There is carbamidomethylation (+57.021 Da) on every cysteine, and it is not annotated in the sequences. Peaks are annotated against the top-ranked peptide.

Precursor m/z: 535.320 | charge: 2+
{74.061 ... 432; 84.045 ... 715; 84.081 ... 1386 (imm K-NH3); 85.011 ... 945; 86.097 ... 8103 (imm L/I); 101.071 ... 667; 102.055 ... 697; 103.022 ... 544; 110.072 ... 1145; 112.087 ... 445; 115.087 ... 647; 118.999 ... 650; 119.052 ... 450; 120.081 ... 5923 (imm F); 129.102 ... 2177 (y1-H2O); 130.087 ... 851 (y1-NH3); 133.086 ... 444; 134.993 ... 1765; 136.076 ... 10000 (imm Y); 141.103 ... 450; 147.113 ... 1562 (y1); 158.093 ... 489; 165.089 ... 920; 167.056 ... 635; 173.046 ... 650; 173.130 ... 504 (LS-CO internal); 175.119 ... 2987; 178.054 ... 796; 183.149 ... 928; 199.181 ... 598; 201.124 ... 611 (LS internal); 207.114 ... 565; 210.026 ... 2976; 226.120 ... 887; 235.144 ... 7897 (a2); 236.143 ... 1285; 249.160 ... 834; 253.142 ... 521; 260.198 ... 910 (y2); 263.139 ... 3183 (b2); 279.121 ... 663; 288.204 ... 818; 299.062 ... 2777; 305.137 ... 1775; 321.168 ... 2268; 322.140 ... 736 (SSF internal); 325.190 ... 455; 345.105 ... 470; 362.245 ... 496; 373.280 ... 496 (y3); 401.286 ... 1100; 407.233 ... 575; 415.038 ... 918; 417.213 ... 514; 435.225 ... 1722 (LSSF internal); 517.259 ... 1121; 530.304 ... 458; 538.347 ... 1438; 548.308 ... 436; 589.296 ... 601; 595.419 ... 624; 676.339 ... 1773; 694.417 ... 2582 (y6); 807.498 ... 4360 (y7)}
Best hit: VYLSSFLIK (confidence 0.99)
Modified residues: none
Calculated mass: 1068.6219 Da
Intensity explained: 54%
Bonds covered: 5 of 8
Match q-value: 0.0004
Taxon: Saccharomyces cerevisiae
Precursor neutral mass: 1068.625 Da
Order taken from the database: V1-Y2, S4-F6

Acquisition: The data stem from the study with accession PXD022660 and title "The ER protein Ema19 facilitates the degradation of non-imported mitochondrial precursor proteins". The study covers Chlamydomonas reinhardtii and Saccharomyces cerevisiae. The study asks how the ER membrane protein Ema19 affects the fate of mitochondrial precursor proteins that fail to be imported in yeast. Conditions of this sample: material: cell lysate; medium: full medium with 2% glucose; extract: GFP-Trap co-immunoprecipitation, on-bead tryptic digest. The proteins underwent trypsin digestion. Spectrometer: Q Exactive HF. Peaks come from MaxQuant's processed lists, in which most multiply charged fragments are given as 1+.